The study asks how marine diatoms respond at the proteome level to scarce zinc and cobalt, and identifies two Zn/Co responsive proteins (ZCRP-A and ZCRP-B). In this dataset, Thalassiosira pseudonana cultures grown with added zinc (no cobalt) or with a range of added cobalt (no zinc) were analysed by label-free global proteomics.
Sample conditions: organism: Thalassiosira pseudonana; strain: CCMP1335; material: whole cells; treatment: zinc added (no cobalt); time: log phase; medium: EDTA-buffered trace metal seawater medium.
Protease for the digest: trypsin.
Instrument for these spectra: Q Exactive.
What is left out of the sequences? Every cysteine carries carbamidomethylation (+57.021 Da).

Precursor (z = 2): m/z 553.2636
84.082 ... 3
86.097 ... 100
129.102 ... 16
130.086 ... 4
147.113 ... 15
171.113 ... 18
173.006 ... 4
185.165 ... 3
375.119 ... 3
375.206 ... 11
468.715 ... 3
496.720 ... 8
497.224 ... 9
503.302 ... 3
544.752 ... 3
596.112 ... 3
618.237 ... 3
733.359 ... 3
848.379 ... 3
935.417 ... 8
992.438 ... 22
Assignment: IGSDDDKPMK (near certain)
PTMs: none | Formula: C45H76N12O18S | Share of listed intensity explained: 92% | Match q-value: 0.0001 | Neutral mass: 1104.513 Da | Residues whose order the peaks leave open: P8-M9
Peak assignments: {"147.113": "y1", "375.206": "y3", "503.302": "y4", "733.359": "y6", "848.379": "y7", "935.417": "y8", "992.438": "y9", "496.720": "y9²⁺", "171.113": "b2", "129.102": "y1-H2O", "130.086": "y1-NH3", "544.752": "precursor-NH3²⁺", "84.082": "immonium K-NH3", "86.097": "immonium L/I", "497.224": "y9²⁺ isotope"}